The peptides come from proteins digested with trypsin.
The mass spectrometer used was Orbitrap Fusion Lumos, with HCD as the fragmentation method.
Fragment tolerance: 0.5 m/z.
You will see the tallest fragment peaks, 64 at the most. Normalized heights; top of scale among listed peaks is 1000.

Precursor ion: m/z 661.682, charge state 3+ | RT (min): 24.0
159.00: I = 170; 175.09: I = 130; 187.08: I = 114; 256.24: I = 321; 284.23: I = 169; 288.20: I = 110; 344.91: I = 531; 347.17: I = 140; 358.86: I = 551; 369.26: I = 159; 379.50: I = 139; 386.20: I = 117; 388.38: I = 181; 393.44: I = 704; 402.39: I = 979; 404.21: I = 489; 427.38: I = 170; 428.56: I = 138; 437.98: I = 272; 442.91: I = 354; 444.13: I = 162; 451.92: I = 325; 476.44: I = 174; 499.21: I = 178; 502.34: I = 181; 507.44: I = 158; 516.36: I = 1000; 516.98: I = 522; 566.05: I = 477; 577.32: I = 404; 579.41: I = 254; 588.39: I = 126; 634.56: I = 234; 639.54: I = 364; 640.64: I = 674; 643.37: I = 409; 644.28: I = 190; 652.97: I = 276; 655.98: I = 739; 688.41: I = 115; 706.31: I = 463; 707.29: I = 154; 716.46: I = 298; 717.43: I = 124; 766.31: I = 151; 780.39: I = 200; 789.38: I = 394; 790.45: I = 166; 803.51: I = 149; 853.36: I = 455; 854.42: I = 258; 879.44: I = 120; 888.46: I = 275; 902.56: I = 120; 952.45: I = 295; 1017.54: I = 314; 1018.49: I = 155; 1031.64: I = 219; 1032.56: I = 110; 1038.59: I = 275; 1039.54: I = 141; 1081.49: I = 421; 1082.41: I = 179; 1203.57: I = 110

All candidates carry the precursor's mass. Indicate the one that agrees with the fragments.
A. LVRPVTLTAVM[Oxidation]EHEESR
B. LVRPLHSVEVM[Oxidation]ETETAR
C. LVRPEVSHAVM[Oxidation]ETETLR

B fits best. Per candidate, the matched b and y ions number 6 for A, 22 for B and 3 for C.

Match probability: 99%
Peak identities: y(1) 175.09; b(9)³⁺ 344.91; y(3) 347.17; b(6)²⁺ 358.86; b(3) 369.26; b(7)²⁺ 402.39; y(7)²⁺ 427.38; b(8)-H2O²⁺ 442.91; b(8)²⁺ 451.92; b(9)-H2O²⁺ 507.44; b(9)²⁺ 516.36; b(10)²⁺ 566.05; y(5) 577.32; b(5) 579.41; y(11)²⁺ 634.56; b(11)²⁺ 639.54; precursor-H2O³⁺ 655.98; y(6)-H2O or a(6) 688.41; y(6) 706.31; y(6) iso1 707.29; b(6) 716.46; b(6) iso1 717.43; b(7) 803.51; y(7) 853.36; y(7) iso1 854.42; b(8) 902.56; y(8) 952.45; b(9) 1031.64; b(9) iso1 1032.56; y(9) 1081.49; y(9) iso1 1082.41